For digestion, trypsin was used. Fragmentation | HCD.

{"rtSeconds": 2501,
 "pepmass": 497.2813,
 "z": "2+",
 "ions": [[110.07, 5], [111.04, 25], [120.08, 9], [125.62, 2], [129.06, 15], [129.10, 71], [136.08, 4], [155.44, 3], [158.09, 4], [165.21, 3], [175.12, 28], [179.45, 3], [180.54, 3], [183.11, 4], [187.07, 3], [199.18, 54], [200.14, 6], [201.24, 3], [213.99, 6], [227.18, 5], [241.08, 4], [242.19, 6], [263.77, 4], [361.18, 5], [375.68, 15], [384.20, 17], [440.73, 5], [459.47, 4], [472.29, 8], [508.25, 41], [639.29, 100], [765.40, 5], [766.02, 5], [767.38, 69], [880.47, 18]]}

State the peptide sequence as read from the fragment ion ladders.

The precursor m/z of 497.2813 at charge 2+ translates to a neutral mass of 992.548 Da.

y ladder, starting at 19.018 for water plus a proton, read from the C-terminus:
y1 175.12: +156.10 = R
y? 361.18: +186.06 = a gap that could be W, or A + D, or E + G
y? 508.25: +147.07 = F
y? 639.29: +131.04 = M
y? 767.38: +128.09 = K
y? 880.47: +113.09 = L/I
Last y ion to MH+: 113.09 = L/I

These singly charged ions give only part of the sequence: LLKMF[186.06 Da]R. Read L as L or I.

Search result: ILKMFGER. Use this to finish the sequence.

186.06 = GE (calculated 186.064)
Its calculated mass is 992.548 Da, and the precursor gives 992.548.

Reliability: very strong, 99%
Fragment ions: 120.08 imm. F, 158.09 y1-NH3, 175.12 y1, 187.07 internal-GE, 199.18 a2, 227.18 b2, 242.19 internal-LK, 361.18 y3, 375.68 y6-NH3 2+, 384.20 y6 2+, 440.73 y7 2+, 508.25 y4, 639.29 y5, 767.38 y6, 880.47 y7